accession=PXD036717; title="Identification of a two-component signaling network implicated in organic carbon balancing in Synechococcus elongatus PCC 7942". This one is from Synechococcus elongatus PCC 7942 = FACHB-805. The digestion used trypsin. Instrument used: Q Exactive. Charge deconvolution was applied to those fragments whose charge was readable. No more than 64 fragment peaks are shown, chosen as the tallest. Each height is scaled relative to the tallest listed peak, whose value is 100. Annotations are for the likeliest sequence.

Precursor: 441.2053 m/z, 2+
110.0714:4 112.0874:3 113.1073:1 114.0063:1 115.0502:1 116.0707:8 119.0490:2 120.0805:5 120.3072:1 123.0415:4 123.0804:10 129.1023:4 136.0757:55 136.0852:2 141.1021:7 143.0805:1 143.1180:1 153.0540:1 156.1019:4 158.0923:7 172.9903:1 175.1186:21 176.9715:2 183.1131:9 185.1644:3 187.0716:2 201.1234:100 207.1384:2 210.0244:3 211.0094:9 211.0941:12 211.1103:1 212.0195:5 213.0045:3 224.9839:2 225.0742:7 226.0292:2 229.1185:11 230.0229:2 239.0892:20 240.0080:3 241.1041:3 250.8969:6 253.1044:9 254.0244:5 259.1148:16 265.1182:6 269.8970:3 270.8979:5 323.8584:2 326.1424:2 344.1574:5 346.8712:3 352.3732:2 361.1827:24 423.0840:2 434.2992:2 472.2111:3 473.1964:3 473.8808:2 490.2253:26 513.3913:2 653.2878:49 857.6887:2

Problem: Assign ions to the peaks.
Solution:
ion	m/z
imm(R-NH3)	112.0874
imm(Y)	136.0757
y1-NH3	158.0923
y1	175.1186
int EG	187.0716
a2	201.1234
b2-H2O	211.1103
b2	229.1185
y3-NH3	344.1574
y3	361.1827
y4-H2O	472.2111
y4-NH3	473.1964
y4	490.2253
y5	653.2878

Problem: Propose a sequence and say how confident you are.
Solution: DLYEGQ(+0.98)R
Certainty: fairly high, 95%

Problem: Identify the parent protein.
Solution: Phycobiliprotein ApcE (apcE, P28035, Synechococcus sp.), residues 560 to 566.

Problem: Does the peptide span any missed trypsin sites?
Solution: No, none.

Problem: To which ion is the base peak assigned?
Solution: m/z 201.1234, ion a2, the first 2 residues (DL), charge 1+, minus CO.